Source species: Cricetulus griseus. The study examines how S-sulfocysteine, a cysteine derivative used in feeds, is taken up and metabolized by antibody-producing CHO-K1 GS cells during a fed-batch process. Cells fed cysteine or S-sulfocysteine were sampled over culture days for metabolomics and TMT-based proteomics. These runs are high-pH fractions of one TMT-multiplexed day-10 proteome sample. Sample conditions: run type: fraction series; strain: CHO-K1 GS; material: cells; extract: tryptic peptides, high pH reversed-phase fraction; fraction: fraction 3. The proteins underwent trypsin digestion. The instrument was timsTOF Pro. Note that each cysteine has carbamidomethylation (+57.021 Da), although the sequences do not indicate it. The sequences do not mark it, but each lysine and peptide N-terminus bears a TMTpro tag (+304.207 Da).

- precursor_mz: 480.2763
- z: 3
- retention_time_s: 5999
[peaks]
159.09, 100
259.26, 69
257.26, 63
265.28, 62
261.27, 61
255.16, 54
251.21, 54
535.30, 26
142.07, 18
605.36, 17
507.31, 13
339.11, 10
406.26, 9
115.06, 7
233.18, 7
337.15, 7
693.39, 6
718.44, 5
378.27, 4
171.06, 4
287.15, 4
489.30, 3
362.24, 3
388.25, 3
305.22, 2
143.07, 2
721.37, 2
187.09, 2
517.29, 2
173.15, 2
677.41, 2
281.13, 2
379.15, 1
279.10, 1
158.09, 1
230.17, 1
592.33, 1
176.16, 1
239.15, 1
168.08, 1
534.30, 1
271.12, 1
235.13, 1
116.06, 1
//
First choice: TEWLD[Dehydrated]GK
Probability correct: 0.35
Close rivals: n/a
Precursor neutral mass: 1437.807 Da
Peak identities: 159.09 -> imm W | 378.27 -> a1 | 406.26 -> b1 | 507.31 -> a2 | 517.29 -> y6²⁺ | 535.30 -> b2 | 605.36 -> y3 | 693.39 -> a3 | 718.44 -> y4 | 721.37 -> b3